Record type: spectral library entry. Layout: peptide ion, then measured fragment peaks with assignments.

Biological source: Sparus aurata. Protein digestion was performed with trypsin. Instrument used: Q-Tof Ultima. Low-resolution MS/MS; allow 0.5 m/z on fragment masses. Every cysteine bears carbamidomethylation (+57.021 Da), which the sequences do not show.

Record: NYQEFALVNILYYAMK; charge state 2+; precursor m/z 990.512
327.2 789
341.2 410
349.2 565 y(3)
388.2 547 b(3)-H2O
389.2 422
405.2 501
406.2 685 b(3)
412.3 402
429.2 476
431.2 500
440.3 560
441.2 420
445.2 420
459.2 722
461.3 405
475.3 464
486.2 426
499.3 411
504.3 565
511.3 565
512.3 697 y(4)
517.3 427 b(4)-H2O
536.3 478
543.4 462
558.3 455
573.3 435
578.2 470
608.3 461
614.3 575 y(10)^2
637.4 619
671.3 511
674.4 434
675.4 855 y(5)
685.4 531
692.4 543
694.4 503
788.4 895 y(6)
795.4 574
1015.6 999 y(8)
1114.6 800 y(9)
Reliability: 99%

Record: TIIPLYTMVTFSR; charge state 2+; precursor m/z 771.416
175.1 11 y(1)
183.2 51
187.1 83 a(2)
211.2 89
215.1 280 b(2)
283.2 15
328.2 35 b(3)
374.2 54
409.2 22 y(3)
425.3 34 b(4)
457.3 27
475.3 30
497.2 14
510.3 68 y(4)
530.3 11
570.3 12
588.3 25
606.3 26
609.4 91 y(5)
705.4 25
740.4 99 y(6)
800.5 14
803.4 24
823.4 14 y(7)-H2O
841.4 239 y(7)
913.6 12
985.5 15
986.5 28 y(8)-H2O
987.5 36 y(8)-NH3
1002.5 14
1004.5 414 y(8)
1099.6 17 y(9)-H2O
1117.6 126 y(9)
1170.6 32
1196.6 59 y(10)-H2O
1211.4 13
1213.6 22
1214.7 999 y(10)
1217.7 22
1327.7 98 y(11)
Reliability: 99%

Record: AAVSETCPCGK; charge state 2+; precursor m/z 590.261
197.1 45
204.1 51 y(2)
217.1 47
230.1 64
244.2 43
258.1 230
300.1 49
310.1 164
315.1 79
333.1 71
338.1 165
352.2 53
364.2 141 y(3)
400.3 45
439.2 67
443.2 108 y(4)-H2O
460.2 48
461.2 999 y(4)
513.4 44
603.3 48 y(5)-H2O
604.2 73 y(5)-NH3
613.4 52
621.3 155 y(5)
627.4 60
722.3 200 y(6)
724.4 52
741.5 109
781.4 52
825.5 58
833.4 87 y(7)-H2O
842.5 161
851.4 73 y(7)
911.4 58
920.4 90 y(8)-H2O
921.4 46
938.4 284 y(8)
996.5 45
1097.5 52
1125.6 68
1161.6 48
Reliability: 99%